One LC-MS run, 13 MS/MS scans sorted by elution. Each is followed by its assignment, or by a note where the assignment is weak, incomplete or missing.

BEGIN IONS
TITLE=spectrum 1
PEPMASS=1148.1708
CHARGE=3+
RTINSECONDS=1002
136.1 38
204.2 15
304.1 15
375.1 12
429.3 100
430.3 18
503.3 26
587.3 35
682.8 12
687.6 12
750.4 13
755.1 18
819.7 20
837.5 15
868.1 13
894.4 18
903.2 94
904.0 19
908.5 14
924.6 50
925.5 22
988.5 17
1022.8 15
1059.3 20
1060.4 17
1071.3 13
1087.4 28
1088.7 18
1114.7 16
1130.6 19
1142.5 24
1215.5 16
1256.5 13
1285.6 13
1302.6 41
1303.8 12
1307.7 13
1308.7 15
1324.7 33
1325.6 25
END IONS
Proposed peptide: ASYSSGYQSHQGQQQPYNQSQYSSYGTPQGK as its M+1 isotope
P(correct): 0.50
Could also be: ASYSSGYQSHQGQQQ(+0.98)PYNQSQYSSYGTPQGK, probability 0.10; ASYSSGYQSHQGQQQPYN(+0.98)QSQYSSYGTPQGK, probability 0.05; ASYSSGYQSHQGQQQPYNQ(+0.98)SQYSSYGTPQGK, probability 0.05
Assignments for the leading candidate: 136.1 = immonium Y | 204.2 = y2 | 304.1 = b3-H2O | 429.3 = y4 | 430.3 = y4 isotope | 587.3 = y6 | 750.4 = y7 | 819.7 = b15++ | 837.5 = y8 | 868.1 = b16++ | 903.2 = y16++ | 924.6 = y9 | 925.5 = y9 isotope | 1087.4 = y10 | 1215.5 = y11 | 1256.5 = y22++ | 1285.6 = y12-NH3 | 1302.6 = y12 | 1303.8 = y12 isotope

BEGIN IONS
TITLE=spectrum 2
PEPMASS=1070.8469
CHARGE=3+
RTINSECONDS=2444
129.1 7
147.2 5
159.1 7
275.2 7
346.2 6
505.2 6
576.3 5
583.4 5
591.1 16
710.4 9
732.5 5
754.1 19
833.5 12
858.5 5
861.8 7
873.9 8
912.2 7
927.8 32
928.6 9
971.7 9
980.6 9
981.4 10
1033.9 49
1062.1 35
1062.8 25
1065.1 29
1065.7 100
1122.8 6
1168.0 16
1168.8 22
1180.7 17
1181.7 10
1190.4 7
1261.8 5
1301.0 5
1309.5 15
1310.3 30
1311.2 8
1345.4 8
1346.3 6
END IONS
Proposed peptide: QYDDAPSVPRGPTPSPVNEQSSAFVHSSPR as its M+1 isotope
P(correct): 0.50
Could also be: none
Assignments: 275.2 = b2-NH3 | 505.2 = b4-NH3 | 576.3 = b5-NH3 | 583.4 = y5 | 833.5 = b16++ | 858.5 = b8-H2O | 873.9 = b17-H2O++ | 980.6 = b28+++ | 1168.0 = y22++ | 1309.5 = y25++

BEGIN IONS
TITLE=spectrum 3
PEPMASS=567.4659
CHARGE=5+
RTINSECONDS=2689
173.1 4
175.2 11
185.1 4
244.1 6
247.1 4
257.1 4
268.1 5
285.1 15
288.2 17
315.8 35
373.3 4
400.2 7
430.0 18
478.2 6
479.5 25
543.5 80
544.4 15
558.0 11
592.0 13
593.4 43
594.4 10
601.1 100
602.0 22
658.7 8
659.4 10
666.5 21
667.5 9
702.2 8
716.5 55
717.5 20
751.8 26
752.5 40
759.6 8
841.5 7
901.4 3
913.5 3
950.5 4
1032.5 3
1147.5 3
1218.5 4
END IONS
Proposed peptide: unknown

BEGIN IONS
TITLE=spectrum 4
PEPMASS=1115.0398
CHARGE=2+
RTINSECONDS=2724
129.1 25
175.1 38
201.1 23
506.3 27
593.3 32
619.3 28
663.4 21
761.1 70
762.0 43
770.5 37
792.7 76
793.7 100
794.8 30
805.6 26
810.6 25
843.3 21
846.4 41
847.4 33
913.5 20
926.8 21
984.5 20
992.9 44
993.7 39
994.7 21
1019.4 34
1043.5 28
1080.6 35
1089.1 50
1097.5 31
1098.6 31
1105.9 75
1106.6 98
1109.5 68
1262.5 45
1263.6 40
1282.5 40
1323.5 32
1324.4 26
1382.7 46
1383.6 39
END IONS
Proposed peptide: SSSDLEKVSQSSAESLSPSFR as its M+1 isotope
P(correct): 0.99
Could also be: none
Assignments: 175.1 = y1 or b2 | 506.3 = y4 | 593.3 = y5 | 619.3 = b6 | 805.6 = y15++ | 846.4 = b8 | 926.8 = y17++ | 1043.5 = b10-H2O | 1080.6 = y10 | 1105.9 = parent-H2O++ | 1382.7 = y13 | 1383.6 = y13 isotope

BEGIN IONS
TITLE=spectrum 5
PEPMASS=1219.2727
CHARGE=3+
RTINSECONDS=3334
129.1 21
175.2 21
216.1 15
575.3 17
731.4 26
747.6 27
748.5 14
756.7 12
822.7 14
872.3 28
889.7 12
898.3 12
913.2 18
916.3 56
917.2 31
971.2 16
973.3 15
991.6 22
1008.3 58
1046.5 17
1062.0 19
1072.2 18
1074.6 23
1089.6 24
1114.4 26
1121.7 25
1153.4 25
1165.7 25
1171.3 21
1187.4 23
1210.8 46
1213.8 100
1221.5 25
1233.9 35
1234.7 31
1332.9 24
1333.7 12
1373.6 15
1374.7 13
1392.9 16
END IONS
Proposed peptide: no reliable match

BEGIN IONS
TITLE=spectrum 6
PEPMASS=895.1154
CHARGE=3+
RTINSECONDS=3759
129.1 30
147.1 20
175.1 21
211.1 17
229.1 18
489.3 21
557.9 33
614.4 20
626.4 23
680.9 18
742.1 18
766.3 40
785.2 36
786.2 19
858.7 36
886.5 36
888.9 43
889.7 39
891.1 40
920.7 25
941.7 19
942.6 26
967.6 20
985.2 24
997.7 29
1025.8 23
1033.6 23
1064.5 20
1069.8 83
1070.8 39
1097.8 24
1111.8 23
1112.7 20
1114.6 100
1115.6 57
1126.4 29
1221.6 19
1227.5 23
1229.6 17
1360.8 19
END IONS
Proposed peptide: ACEQIGLKEAQLFHPGDLQDLSNR as its M+1 isotope
P(correct): 0.70
Could also be: none
Assignments: 147.1 = a2 | 175.1 = y1 or b2 | 489.3 = y4 | 557.9 = y10++ | 626.4 = y11++ | 785.2 = b14++ | 888.9 = parent-H2O+++ | 920.7 = y16++ | 942.6 = y8-H2O | 1069.8 = y19++ | 1097.8 = b20++ | 1114.6 = y10 | 1115.6 = y10 isotope | 1126.4 = y20++

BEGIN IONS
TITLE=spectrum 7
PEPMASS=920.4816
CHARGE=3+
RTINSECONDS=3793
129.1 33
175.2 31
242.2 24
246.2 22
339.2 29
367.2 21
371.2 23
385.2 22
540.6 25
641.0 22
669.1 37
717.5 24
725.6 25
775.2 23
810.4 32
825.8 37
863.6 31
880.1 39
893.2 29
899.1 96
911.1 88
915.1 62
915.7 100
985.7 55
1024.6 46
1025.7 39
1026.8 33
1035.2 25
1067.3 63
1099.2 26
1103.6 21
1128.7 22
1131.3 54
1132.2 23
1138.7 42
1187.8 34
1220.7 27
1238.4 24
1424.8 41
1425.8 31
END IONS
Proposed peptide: LGITVLAAILACASSCGDPTFPPNLSAR as its M+1 isotope
P(correct): 0.30
Could also be: none
Assignments: 175.2 = y1 | 246.2 = y2 | 367.2 = b4-H2O | 385.2 = b4 | 775.2 = y15++ | 810.4 = y16++ | 1187.8 = y24++ | 1238.4 = y25++

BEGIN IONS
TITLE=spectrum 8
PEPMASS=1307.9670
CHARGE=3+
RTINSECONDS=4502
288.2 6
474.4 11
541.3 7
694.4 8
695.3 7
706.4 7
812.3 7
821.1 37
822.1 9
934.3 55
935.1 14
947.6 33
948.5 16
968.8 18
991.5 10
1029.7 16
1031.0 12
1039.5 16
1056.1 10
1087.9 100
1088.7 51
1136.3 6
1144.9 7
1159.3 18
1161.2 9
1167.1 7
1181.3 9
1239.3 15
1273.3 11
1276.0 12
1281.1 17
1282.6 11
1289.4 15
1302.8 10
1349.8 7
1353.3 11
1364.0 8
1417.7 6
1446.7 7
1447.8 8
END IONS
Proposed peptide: GDDYFNYNVQQTSTN(+0.98)PPLPEPGYFTKPPLVAHASR
P(correct): 0.30
Could also be: GDDYFNYNVQQTSTNPPLPEPGYFTKPPLVAHASR as its M+1 isotope, probability 0.20
Assignments for the leading candidate: 288.2 = b3 | 474.4 = y9++ | 541.3 = y5 | 821.1 = y15++ | 934.3 = y17++ | 947.6 = y9 | 948.5 = y9 isotope | 1039.5 = y19++ | 1087.9 = y20++ | 1136.3 = y21-H2O++ | 1144.9 = y21++ | 1181.3 = b21-H2O++ | 1239.3 = y23++ | 1281.1 = y24-H2O++ or y24-NH3++ | 1289.4 = y24++ or y34+++

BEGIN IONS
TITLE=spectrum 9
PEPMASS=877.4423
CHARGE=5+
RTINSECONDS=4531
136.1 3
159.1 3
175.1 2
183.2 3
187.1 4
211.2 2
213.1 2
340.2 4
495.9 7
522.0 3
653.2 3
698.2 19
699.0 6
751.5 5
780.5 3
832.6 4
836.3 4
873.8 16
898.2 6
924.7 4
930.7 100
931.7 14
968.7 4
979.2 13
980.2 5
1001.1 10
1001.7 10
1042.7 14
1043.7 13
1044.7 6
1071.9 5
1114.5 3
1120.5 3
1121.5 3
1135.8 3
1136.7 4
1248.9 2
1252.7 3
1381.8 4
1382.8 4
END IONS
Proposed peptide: VSTDLLREGAPIEPDPPVSHWKPEAVYYEDGARIEAAFR as its M+2 isotope
P(correct): 0.90
Could also be: none
Assignments: 136.1 = immonium Y | 175.1 = y1 | 187.1 = b2 | 495.9 = y9++ | 522.0 = b10++ | 832.6 = y21+++ | 873.8 = parent-H2O^5 | 968.7 = y25+++ | 979.2 = y17++ or b19-NH3++ | 1001.1 = y26+++ | 1042.7 = b10 | 1381.8 = b13 | 1382.8 = b13 isotope

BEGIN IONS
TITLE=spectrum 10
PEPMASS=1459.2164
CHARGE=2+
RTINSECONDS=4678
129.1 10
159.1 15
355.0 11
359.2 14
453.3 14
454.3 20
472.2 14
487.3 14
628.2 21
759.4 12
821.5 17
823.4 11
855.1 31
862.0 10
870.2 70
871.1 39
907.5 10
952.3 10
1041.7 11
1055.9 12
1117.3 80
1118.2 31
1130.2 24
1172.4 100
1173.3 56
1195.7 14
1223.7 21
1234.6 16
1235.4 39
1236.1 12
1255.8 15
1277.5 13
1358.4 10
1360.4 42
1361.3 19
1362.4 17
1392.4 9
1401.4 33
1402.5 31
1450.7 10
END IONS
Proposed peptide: ITSAVWGPLGECVIAGHESGELNQYSAK as its M+1 isotope
P(correct): 0.60
Could also be: none
Assignments: 129.1 = y1-H2O | 159.1 = immonium W | 454.3 = b5-H2O | 472.2 = b5 | 823.4 = y7 | 907.5 = b9-H2O | 952.3 = y8 | 1130.2 = y22++ | 1450.7 = parent-NH3++

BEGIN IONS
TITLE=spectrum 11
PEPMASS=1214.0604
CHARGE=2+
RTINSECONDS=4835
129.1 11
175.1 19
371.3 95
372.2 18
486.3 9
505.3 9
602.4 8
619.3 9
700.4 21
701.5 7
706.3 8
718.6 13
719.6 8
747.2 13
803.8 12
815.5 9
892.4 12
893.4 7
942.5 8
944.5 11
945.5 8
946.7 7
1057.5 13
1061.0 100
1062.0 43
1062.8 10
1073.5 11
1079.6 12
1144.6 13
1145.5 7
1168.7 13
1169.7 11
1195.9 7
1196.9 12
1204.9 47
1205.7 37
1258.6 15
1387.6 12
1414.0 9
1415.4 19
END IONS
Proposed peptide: KASAFNSWFENAEEDLTDPVR as its M+1 isotope
P(correct): 0.50
Could also be: KASAFN(+0.98)SWFENAEEDLTDPVR, probability 0.15
Assignments for the leading candidate: 175.1 = y1 | 371.3 = y3 | 372.2 = y3 isotope | 486.3 = y4 | 505.3 = b5 | 602.4 = b6-NH3 | 619.3 = b6 | 700.4 = y6 | 701.5 = y6 isotope | 706.3 = b7 | 815.5 = y7 | 892.4 = b8 | 893.4 = b8 isotope | 944.5 = y8 | 945.5 = y8 isotope | 1073.5 = y9 | 1144.6 = y10 | 1145.5 = y10 isotope | 1168.7 = b10 | 1169.7 = b10 isotope | 1204.9 = parent-H2O++ | 1258.6 = y11 | 1387.6 = y12

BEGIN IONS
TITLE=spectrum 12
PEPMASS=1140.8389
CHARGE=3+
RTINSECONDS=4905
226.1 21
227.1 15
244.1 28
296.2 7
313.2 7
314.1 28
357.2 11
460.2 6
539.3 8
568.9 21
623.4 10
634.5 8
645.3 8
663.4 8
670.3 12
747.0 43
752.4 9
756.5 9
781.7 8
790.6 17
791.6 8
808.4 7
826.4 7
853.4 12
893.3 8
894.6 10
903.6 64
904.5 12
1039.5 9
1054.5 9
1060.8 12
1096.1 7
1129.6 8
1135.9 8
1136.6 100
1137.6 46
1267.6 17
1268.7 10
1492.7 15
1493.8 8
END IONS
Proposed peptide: SEGFELYNNSAQNGSP(+15.99)ESPQMPWTEYSEPK as its M+1 isotope
P(correct): 0.75
Could also be: SEGFELYNNSAQNGSPESPQM(+15.99)PWTEYSEPK as its M+1 isotope, probability 0.10
Assignments for the leading candidate: 226.1 = y2-H2O | 244.1 = y2 | 460.2 = y4 | 568.9 = y9++ | 623.4 = y5 | 634.5 = y10++ | 645.3 = b6-H2O | 663.4 = b6 | 747.0 = y12++ | 752.4 = y6 | 756.5 = b14++ | 790.6 = y13++ | 808.4 = b7-H2O | 826.4 = b7 | 853.4 = y7 | 1039.5 = y8 | 1054.5 = b9 | 1136.6 = y9 | 1137.6 = y9 isotope | 1267.6 = y10 | 1268.7 = y10 isotope | 1492.7 = y12 | 1493.8 = y12 isotope

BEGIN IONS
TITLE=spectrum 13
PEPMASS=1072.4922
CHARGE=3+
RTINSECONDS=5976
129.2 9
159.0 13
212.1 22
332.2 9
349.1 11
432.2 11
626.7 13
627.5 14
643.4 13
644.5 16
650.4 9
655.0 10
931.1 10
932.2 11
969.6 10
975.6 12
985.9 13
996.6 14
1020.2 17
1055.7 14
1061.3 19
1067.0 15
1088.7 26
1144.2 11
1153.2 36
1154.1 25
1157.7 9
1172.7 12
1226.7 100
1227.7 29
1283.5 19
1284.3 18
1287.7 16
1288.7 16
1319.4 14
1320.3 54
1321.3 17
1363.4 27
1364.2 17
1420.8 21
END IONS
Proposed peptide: ASAFNSWFENAEEDLTDPVRCN(+0.98)SLEEIK
P(correct): 0.45
Could also be: ASAFNSWFEN(+0.98)AEEDLTDPVRCNSLEEIK, probability 0.15; ASAFNSWFENAEEDLTDPVRCNSLEEIK as its M+1 isotope, probability 0.05
Assignments for the leading candidate: 129.2 = y1-H2O | 212.1 = b3-H2O | 349.1 = a4 | 1020.2 = y26+++ | 1088.7 = y19++ | 1144.2 = y20-H2O++ | 1153.2 = y20++ | 1226.7 = y21++ | 1288.7 = y11 | 1319.4 = y22++ | 1363.4 = y23++

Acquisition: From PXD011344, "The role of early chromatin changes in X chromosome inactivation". Organism of origin: Mus musculus. The study examines the order of chromatin and transcription changes during X chromosome loss of activity, induced by doxycycline-driven Xist expression in female mouse embryonic stem cells. To find HDAC3 interaction partners, anti-FLAG immunoprecipitations from endogenously 3xFLAG-tagged HDAC3 cells were compared with untagged parental cells by label-free mass spectrometry, in five replicates each. Sample conditions: strain: TX1072 female embryonic stem cell line or derived clone; material: embryonic stem cell nuclear extract; extract: anti-FLAG immunoprecipitation, on-bead digest. Peptides were produced with trypsin as the protease. How were the spectra acquired? On Orbitrap Fusion, using HCD. Fragment tolerance: 0.5 m/z.